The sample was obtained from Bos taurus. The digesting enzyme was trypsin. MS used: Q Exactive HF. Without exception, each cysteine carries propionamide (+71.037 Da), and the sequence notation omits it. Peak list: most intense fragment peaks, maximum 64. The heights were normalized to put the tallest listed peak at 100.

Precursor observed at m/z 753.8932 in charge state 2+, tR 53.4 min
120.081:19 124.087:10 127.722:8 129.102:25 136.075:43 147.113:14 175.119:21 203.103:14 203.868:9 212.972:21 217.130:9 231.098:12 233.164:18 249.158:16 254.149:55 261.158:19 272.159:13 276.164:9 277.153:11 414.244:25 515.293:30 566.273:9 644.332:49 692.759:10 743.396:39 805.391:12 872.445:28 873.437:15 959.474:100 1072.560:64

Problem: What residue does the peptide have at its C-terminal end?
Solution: Arginine, R.

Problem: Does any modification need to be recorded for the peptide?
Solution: No reportable modification.

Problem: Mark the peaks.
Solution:
959.474 y9
1072.560 y10
254.149 b3-H2O
644.332 y6
136.075 Imm-Y
743.396 y7
515.293 y5
872.445 y8
414.244 y4
175.119 y1
249.158 int(LY-CO)
203.103 int(ET-CO)
272.159 b3
231.098 int(ET)
277.153 int(LY)

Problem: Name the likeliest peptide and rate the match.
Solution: GTLYLSEVETPAAR
Chance of being right: 0.99
Close rivals: none in contention

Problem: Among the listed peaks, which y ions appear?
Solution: y1, y4, y5, y6, y7, y8, y9 and y10.

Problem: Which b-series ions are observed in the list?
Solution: b3.